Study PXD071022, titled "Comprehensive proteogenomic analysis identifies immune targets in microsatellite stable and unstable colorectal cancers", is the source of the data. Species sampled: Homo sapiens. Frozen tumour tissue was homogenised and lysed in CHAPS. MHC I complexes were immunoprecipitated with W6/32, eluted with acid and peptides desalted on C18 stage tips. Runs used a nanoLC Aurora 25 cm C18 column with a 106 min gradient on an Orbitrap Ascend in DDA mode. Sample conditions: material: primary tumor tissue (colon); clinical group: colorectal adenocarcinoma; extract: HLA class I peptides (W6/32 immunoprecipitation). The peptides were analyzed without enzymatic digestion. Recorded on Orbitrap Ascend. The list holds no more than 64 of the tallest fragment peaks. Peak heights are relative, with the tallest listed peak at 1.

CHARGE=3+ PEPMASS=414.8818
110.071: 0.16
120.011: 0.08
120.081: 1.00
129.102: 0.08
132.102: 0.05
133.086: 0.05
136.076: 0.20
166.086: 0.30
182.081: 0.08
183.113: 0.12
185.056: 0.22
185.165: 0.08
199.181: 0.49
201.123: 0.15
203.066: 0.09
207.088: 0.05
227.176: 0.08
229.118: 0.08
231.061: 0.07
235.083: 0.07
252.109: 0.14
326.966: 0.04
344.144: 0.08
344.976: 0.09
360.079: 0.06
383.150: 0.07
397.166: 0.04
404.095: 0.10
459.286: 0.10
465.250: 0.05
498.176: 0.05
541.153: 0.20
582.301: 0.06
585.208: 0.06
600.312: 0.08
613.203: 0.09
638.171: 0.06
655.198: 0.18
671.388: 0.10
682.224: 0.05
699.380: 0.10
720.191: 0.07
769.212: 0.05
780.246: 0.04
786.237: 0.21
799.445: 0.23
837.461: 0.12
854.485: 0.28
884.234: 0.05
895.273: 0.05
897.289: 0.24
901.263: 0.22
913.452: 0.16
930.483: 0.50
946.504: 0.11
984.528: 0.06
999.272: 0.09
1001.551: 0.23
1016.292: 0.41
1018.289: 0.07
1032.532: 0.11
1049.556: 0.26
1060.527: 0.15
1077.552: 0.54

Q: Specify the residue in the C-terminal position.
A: Phenylalanine [F].

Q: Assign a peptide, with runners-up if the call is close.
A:
1. KKREQEMFF [95%]

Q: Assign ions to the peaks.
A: y1 = 166.086, b2²⁺ = 129.102, b6 = 799.445, b7 = 930.483, b8 = 1077.552, b7-NH3 = 913.452, b8-NH3 = 1060.527, a8 = 1049.556, Imm-F = 120.081